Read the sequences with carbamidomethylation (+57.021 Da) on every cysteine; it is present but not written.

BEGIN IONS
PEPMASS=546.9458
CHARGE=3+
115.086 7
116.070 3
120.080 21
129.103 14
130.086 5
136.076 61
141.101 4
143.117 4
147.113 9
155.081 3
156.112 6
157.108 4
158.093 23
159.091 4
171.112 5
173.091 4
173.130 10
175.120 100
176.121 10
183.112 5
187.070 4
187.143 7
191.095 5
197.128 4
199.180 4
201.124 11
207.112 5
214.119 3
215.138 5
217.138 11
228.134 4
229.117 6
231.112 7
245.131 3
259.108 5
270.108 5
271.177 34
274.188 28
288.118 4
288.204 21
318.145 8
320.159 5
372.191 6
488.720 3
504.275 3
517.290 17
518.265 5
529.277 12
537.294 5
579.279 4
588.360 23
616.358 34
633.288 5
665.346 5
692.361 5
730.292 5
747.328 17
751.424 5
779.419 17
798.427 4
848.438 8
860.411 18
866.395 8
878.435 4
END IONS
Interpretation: RFVNVYLNDEDVR
Certainty: 0.99
Formula: C72H111N21O23; Precursor error: -0.4 ppm; Cleavages seen: 7 of 12; Order not shown by the fragments: R1-N4, D9-D11
Annotation: y1 at 175.12; y2 at 274.19; y5 at 633.29; y6 at 747.33; y7 at 860.41; b4 at 517.29; b5 at 616.36; b6 at 779.42; y1-H2O at 157.11; y1-NH3 at 158.09; y3-NH3 at 372.19; a5 at 588.36; a6 at 751.42; int(VN) at 214.12; int(LN) at 228.13; Imm-F at 120.08; Imm-Y at 136.08; y1 isotope at 176.12

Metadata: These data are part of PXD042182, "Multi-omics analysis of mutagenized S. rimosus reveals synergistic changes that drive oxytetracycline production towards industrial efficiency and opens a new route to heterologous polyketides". The specimen is from Streptomyces rimosus subsp. rimosus. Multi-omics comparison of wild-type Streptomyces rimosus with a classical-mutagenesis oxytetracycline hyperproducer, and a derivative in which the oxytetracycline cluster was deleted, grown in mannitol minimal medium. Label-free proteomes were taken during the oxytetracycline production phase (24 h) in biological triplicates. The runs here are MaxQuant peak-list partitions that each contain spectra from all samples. Conditions of this sample: material: cells. Protein digestion was performed with trypsin. Run on Q Exactive HF. Fragments with a clear isotope pattern were recalculated as singly charged ions.